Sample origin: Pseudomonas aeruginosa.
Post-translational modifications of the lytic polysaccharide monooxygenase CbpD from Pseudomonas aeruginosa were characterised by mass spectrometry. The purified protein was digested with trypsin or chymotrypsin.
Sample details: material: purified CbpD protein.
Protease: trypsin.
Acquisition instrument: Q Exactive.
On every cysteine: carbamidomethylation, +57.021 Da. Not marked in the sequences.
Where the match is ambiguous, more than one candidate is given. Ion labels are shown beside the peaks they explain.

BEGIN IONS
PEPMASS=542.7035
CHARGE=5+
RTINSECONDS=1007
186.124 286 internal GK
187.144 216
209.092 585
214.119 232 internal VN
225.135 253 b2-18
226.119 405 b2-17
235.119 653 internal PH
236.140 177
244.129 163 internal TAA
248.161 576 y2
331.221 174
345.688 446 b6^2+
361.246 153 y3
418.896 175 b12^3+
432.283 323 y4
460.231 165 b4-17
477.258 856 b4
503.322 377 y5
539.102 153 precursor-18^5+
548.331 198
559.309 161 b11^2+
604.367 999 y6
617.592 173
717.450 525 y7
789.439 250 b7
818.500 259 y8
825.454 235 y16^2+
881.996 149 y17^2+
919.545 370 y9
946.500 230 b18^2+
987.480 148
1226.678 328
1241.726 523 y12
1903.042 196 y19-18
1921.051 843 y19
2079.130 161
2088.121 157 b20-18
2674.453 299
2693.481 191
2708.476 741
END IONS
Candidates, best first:
#1 NKPHVNVGTIGHVDHGKTTLTAALTK 99%
PTMs: none; Molecular formula: C118H197N37O36; Calculated mass: 2708.4722 Da; Intensity explained: 75%; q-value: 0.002; Neutral mass: 2708.481 Da; Stretches of unproven order: N1-H4, V5-N6, G8-T9, V13-D14, H15-K17, T25-K26